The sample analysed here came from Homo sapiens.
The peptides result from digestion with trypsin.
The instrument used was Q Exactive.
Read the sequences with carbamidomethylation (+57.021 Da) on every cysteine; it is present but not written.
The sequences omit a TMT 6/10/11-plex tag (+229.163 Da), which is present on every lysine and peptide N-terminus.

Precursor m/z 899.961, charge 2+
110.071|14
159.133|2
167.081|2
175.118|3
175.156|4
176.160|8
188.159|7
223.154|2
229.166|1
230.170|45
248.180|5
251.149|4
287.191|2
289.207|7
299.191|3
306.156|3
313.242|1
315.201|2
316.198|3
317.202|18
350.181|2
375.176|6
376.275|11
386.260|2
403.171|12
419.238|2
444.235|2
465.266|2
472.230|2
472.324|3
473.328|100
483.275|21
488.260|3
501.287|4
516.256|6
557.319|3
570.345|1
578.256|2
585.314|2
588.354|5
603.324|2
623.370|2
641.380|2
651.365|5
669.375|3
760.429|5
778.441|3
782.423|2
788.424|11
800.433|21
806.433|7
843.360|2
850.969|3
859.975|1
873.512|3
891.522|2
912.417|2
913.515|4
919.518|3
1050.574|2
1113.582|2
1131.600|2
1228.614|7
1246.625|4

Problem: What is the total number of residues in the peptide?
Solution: It contains 12 residues.

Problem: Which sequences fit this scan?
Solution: SPS(ph)PAHLPDDPK
How sure: probable, 95%
Alternative assignments: none

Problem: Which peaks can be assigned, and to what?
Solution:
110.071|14 [H immonium]
159.133|2 [?]
167.081|2 [?]
175.118|3 [?]
175.156|4 [?]
176.160|8 [?]
188.159|7 [?]
223.154|2 [int HL-CO]
229.166|1 [?]
230.170|45 [tag ion]
248.180|5 [?]
251.149|4 [int HL]
287.191|2 [?]
289.207|7 [a1]
299.191|3 [?]
306.156|3 [int PAH]
313.242|1 [?]
315.201|2 [?]
316.198|3 [?]
317.202|18 [b1]
350.181|2 [?]
375.176|6 [?]
376.275|11 [y1]
386.260|2 [a2]
403.171|12 [?]
419.238|2 [int PAHL]
444.235|2 [?]
465.266|2 [?]
472.230|2 [?]
472.324|3 [?]
473.328|100 [y2]
483.275|21 [b3-H3PO4]
488.260|3 [?]
501.287|4 [?]
516.256|6 [?]
557.319|3 [?]
570.345|1 [y3-H2O]
578.256|2 [?]
585.314|2 [?]
588.354|5 [y3]
603.324|2 [?]
623.370|2 [?]
641.380|2 [?]
651.365|5 [b5-H3PO4]
669.375|3 [?]
760.429|5 [?]
778.441|3 [?]
782.423|2 [y5-H2O]
788.424|11 [b6-H3PO4]
800.433|21 [y5]
806.433|7 [?]
843.360|2 [?]
850.969|3 [parent-H3PO4++]
859.975|1 [?]
873.512|3 [?]
891.522|2 [?]
912.417|2 [?]
913.515|4 [y6]
919.518|3 [?]
1050.574|2 [y7]
1113.582|2 [b9-H3PO4]
1131.600|2 [?]
1228.614|7 [b10-H3PO4]
1246.625|4 [?]

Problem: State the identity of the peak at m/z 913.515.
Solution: m/z 913.515 is y6: the last 6 residues (LPDDPK), charge 1+.

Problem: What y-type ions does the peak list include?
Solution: y1, y2, y3, y5, y6 and y7.